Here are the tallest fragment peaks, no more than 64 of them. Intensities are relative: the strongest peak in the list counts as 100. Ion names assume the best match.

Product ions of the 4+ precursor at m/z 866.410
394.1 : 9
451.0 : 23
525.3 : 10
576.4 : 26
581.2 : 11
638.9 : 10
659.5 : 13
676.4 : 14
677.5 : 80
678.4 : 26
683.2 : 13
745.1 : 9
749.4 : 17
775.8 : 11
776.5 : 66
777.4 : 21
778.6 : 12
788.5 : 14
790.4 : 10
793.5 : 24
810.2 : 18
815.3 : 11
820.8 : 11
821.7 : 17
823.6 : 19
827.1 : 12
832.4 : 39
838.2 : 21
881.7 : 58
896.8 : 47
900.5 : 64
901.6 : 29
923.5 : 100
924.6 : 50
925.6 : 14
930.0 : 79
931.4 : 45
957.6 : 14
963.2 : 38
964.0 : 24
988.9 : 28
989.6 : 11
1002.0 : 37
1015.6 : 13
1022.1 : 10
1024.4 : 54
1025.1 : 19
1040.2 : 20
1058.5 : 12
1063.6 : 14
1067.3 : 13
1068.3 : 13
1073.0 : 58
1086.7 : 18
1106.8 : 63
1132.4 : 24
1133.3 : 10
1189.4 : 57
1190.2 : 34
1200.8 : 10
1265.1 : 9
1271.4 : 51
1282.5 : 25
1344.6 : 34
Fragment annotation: 576.4 y5, 677.5 y6 +T, 776.5 y7 +V, 923.5 y8 +F, 1086.7 y9 +Y, 1200.8 y10 +N, 525.3 b4, 900.5 b7 +YVI, 451.0 b7++, 788.5 b13++, 881.7 b15++ +SV, 931.4 b16++ +V, 1024.4 b18++ +DA, 1132.4 b20++ +SE, 1189.4 b21++ +N, 896.8 b23+++ +YF, 963.2 b25+++ +VT, 678.4 y6 isotope, 777.4 y7 isotope, 901.6 b7 isotope, 924.6 y8 isotope
Sequences that fit:
* HHIHYVIPYDGDQSVVDASENYFVTDNVTK: firm
Elemental formula: C155H224N40O51; Monoisotopic mass: 3461.6164 Da; Cleavages seen: 12 of 29; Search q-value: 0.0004

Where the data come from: Species listed for the study: Mus musculus and Rattus norvegicus. Experimental condition: material: brain membrane fraction; treatment: affinity purification with anti-NXPH3; method: Orbitrap Elite, CID top10. The protease used was trypsin. Method used for fragmentation: CID. Fragment m/z values are accurate only to about 0.5.